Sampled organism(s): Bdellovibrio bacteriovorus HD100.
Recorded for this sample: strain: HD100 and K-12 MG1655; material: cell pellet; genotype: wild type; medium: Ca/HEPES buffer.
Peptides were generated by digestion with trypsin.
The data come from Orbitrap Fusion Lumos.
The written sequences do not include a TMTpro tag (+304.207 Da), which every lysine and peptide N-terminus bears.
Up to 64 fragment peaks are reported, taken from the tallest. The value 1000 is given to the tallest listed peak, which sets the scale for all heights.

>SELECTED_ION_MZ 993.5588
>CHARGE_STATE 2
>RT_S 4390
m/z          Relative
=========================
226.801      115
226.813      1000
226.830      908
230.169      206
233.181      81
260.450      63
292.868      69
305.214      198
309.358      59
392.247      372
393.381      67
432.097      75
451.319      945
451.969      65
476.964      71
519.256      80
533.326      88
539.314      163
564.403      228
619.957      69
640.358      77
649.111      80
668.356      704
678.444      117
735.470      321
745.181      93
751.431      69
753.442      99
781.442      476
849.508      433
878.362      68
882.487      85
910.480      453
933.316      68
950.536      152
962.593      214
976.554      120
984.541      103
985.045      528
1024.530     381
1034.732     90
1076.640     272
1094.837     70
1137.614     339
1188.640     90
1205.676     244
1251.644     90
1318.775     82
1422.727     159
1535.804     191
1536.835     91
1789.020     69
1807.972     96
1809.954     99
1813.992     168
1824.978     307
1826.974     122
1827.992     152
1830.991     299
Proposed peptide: SFEIENLNGNIK (99%)
Modified residues: only the fixed ones
Elemental formula: C76[13C]14H146N18[15N]4O27
Matched intensity: 58%
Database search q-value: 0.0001
Explained peaks: y1 451.32, b3 668.36, p-NH3^2+ 985.05, b4 781.44, b5 910.48, y5 849.51, b6 1024.53, b1 392.25, b7 1137.61, y4 735.47, y7 1076.64, y8 1205.68, y2 564.40, y6 962.59, tag ion 305.21, b11 1535.80, b2 539.31, b10 1422.73, y3 678.44, p-H2O^2+ 984.54, a4 753.44, y8-NH3 1188.64, b8 1251.64, a5 882.49, y9 1318.78, a3 640.36